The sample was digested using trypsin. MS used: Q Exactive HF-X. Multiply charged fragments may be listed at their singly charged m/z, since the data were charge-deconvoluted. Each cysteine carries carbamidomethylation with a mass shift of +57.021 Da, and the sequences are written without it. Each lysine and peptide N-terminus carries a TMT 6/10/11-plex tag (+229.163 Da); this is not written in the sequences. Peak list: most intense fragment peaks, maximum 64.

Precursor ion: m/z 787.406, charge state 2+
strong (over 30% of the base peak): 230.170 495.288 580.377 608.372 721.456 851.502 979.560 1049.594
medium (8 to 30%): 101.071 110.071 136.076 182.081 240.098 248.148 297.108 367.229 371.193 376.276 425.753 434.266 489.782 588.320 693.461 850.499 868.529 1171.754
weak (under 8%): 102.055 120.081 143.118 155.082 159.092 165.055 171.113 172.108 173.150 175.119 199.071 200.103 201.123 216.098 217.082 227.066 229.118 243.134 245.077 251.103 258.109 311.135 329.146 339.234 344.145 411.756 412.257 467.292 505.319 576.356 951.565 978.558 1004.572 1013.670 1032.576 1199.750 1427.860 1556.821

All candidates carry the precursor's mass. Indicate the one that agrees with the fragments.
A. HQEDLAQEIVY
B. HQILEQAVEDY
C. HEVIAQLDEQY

Selected: B, HQILEQAVEDY. Matching the b and y ions to the spectrum gives 3 for A, 11 for B and 2 for C.

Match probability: 99%
What each peak is: b3 at 608.37; b4 at 721.46; b2 at 495.29; b7 at 1049.59; cleaved tag at 230.17; a3 at 580.38; y1 at 182.08; b6++ at 489.78; b5++ at 425.75; b1 at 367.23; b5 at 850.50; Imm-Y at 136.08; Imm-Q at 101.07; y2 at 297.11; a4 at 693.46; EQ-H2O internal at 240.10; LEQ internal at 371.19; Imm-H at 110.07; b6 at 978.56; EQ internal at 258.11; AV internal at 171.11; VE internal at 229.12; AV-CO internal at 143.12; LE internal at 243.13; Imm-E at 102.06; VE-CO internal at 201.12; ED internal at 245.08; ED-H2O internal at 227.07; EQA-H2O internal at 311.14; QA internal at 200.10; VED internal at 344.15; b7-NH3 at 1032.58; a1 at 339.23; EQA internal at 329.15; a2 at 467.29; QA-CO internal at 172.11; ED-CO internal at 217.08